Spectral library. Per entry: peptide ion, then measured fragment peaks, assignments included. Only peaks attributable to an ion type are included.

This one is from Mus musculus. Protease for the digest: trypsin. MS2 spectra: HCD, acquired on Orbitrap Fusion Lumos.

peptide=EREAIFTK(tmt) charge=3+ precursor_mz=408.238
120.081 = 100 [F immonium]
230.170 = 20 [whole tag]
268.140 = 4 [b2-H2O]
269.124 = 13 [b2-NH3]
286.151 = 14 [b2]
357.188 = 3 [internal REA]
376.276 = 55 [y1]
387.199 = 16 [a3]
397.183 = 5 [b3-H2O]
398.167 = 4 [b3-NH3]
415.194 = 29 [b3]
458.236 = 33 [a4]
459.312 = 4 [y2-H2O]
468.220 = 4 [b4-H2O]
469.203 = 3 [b4-NH3]
477.323 = 56 [y2]
486.231 = 52 [b4]
571.320 = 38 [a5]
599.315 = 19 [b5]
606.381 = 9 [y3-H2O]
624.391 = 9 [y3]
Conf.: 99%

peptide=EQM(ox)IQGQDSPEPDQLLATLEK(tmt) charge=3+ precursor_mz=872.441
213.087 = 16 [internal PD]
227.102 = 15 [internal PE]
230.113 = 19 [a2]
230.170 = 29 [whole tag]
240.098 = 12 [b2-H2O]
242.150 = 6 [internal IQ]
258.108 = 16 [b2]
341.145 = 63 [b3-CH4SO]
376.276 = 56 [y1]
387.133 = 56 [b3-H2O]
389.185 = 7 [internal QM(ox)I]
405.144 = 20 [b3]
454.229 = 19 [b4-CH4SO]
487.308 = 7 [y2-H2O]
500.217 = 12 [b4-H2O]
505.318 = 100 [y2]
518.228 = 6 [b4]
567.240 = 7 [internal PEPDQ]
618.402 = 45 [y3]
719.450 = 65 [y4]
772.475 = 11 [y5-H2O]
790.487 = 67 [y5]
885.559 = 8 [y6-H2O]
903.571 = 38 [y6]
1016.655 = 8 [y7]
Conf.: 99%

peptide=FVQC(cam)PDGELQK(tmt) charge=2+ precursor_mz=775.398
120.081 = 19 [F immonium]
213.087 = 6 [internal PD]
219.149 = 32 [a2]
228.134 = 4 [internal VQ]
230.170 = 16 [whole tag]
247.144 = 13 [b2]
261.102 = 5 [internal QC(cam)-CO]
270.108 = 6 [internal PDG]
289.096 = 10 [internal QC(cam)]
373.118 = 3 [internal C(cam)PD]
375.203 = 15 [b3]
376.276 = 32 [y1]
399.151 = 10 [internal PDGE]
487.308 = 7 [y2-NH3]
504.334 = 30 [y2]
508.285 = 6 [y7++]
512.235 = 3 [internal PDGEL]
579.295 = 3 [y8-H2O++]
617.418 = 32 [y3]
643.324 = 5 [y9-H2O++]
746.461 = 7 [y4]
803.482 = 45 [y5]
918.509 = 17 [y6]
997.551 = 7 [y7-H2O]
998.536 = 3 [y7-NH3]
1015.561 = 100 [y7]
1158.566 = 3 [y8-NH3]
1175.592 = 19 [y8]
1286.624 = 6 [y9-NH3]
Conf.: 99%

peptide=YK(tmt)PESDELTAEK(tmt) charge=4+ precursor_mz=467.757
136.076 = 35 [Y immonium]
145.097 = 7 [internal TA-CO]
173.092 = 8 [internal TA]
199.108 = 19 [internal PE-CO]
203.066 = 5 [internal SD]
227.103 = 26 [internal PE]
230.170 = 100 [whole tag]
244.157 = 9 [y2-H2O++]
245.077 = 5 [internal DE]
314.135 = 12 [internal PES]
332.109 = 8 [internal ESD]
376.276 = 82 [y1]
429.162 = 31 [internal PESD]
487.308 = 18 [y2-H2O]
493.334 = 6 [a2]
504.303 = 6 [b2-NH3]
505.319 = 79 [y2]
521.329 = 72 [b2]
539.767 = 6 [b7++]
558.205 = 26 [internal PESDE]
558.345 = 4 [y3-H2O]
576.356 = 57 [y3]
671.289 = 4 [internal PESDEL]
677.403 = 18 [y4]
747.424 = 6 [b4]
949.483 = 8 [b6]
1078.525 = 8 [b7]
Conf.: 99%

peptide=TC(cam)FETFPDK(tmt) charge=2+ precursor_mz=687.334
120.081 = 21 [F immonium]
133.043 = 3 [C(cam) immonium]
213.087 = 3 [internal PD]
221.128 = 3 [internal TF-CO]
230.170 = 17 [whole tag]
234.091 = 7 [a2]
249.123 = 5 [internal TF]
262.086 = 25 [b2]
277.118 = 7 [internal FE]
280.112 = 8 [internal C(cam)F-CO]
308.106 = 6 [internal C(cam)F]
360.156 = 8 [internal FPD]
376.276 = 51 [y1]
378.166 = 5 [internal FET]
391.144 = 3 [b3-H2O]
409.154 = 6 [b3]
437.149 = 4 [internal C(cam)FE]
491.303 = 9 [y2]
520.186 = 3 [b4-H2O]
538.197 = 2 [b4]
588.356 = 100 [y3]
735.424 = 24 [y4]
836.471 = 16 [y5]
947.503 = 4 [y6-H2O]
965.513 = 8 [y6]
1112.582 = 7 [y7]
Conf.: 99%